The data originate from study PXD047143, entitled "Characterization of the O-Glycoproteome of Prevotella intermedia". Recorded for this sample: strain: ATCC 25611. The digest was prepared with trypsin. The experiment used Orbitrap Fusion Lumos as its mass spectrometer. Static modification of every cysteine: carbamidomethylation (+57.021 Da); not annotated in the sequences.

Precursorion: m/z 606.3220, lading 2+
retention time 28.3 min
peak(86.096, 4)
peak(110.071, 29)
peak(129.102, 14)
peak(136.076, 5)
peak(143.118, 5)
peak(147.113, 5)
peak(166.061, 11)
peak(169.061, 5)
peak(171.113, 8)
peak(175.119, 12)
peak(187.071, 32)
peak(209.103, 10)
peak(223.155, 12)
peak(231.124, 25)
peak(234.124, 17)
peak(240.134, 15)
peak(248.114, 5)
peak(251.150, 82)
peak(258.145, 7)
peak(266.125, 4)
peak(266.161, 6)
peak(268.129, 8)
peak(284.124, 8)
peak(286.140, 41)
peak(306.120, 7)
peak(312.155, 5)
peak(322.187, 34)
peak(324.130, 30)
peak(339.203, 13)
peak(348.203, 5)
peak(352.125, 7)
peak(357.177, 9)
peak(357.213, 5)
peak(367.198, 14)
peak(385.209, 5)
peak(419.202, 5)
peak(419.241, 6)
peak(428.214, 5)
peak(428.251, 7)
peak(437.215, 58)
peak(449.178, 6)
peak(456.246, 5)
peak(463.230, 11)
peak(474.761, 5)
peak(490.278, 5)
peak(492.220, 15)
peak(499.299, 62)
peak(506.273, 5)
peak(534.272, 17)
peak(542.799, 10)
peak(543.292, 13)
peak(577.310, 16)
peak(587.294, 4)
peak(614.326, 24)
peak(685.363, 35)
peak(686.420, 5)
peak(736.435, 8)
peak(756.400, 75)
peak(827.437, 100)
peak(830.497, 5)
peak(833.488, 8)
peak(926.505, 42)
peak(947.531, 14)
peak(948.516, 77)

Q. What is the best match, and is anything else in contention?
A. EGVVAAADGPGIR, probability 99%

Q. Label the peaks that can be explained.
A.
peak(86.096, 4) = imm(L/I)
peak(110.071, 29) = ?
peak(129.102, 14) = ?
peak(136.076, 5) = ?
peak(143.118, 5) = internal-VA-CO
peak(147.113, 5) = ?
peak(166.061, 11) = ?
peak(169.061, 5) = b2-H2O
peak(171.113, 8) = internal-VA
peak(175.119, 12) = y1
peak(187.071, 32) = b2
peak(209.103, 10) = ?
peak(223.155, 12) = ?
peak(231.124, 25) = ?
peak(234.124, 17) = ?
peak(240.134, 15) = ?
peak(248.114, 5) = ?
peak(251.150, 82) = ?
peak(258.145, 7) = a3
peak(266.125, 4) = ?
peak(266.161, 6) = ?
peak(268.129, 8) = b3-H2O
peak(284.124, 8) = ?
peak(286.140, 41) = b3
peak(306.120, 7) = ?
peak(312.155, 5) = ?
peak(322.187, 34) = ?
peak(324.130, 30) = ?
peak(339.203, 13) = ?
peak(348.203, 5) = ?
peak(352.125, 7) = ?
peak(357.177, 9) = ?
peak(357.213, 5) = a4
peak(367.198, 14) = b4-H2O
peak(385.209, 5) = b4
peak(419.202, 5) = ?
peak(419.241, 6) = ?
peak(428.214, 5) = ?
peak(428.251, 7) = a5
peak(437.215, 58) = ?
peak(449.178, 6) = ?
peak(456.246, 5) = b5
peak(463.230, 11) = ?
peak(474.761, 5) = ?
peak(490.278, 5) = ?
peak(492.220, 15) = ?
peak(499.299, 62) = y5
peak(506.273, 5) = ?
peak(534.272, 17) = ?
peak(542.799, 10) = ?
peak(543.292, 13) = ?
peak(577.310, 16) = ?
peak(587.294, 4) = ?
peak(614.326, 24) = y6
peak(685.363, 35) = y7
peak(686.420, 5) = ?
peak(736.435, 8) = ?
peak(756.400, 75) = y8
peak(827.437, 100) = y9
peak(830.497, 5) = ?
peak(833.488, 8) = ?
peak(926.505, 42) = y10
peak(947.531, 14) = ?
peak(948.516, 77) = ?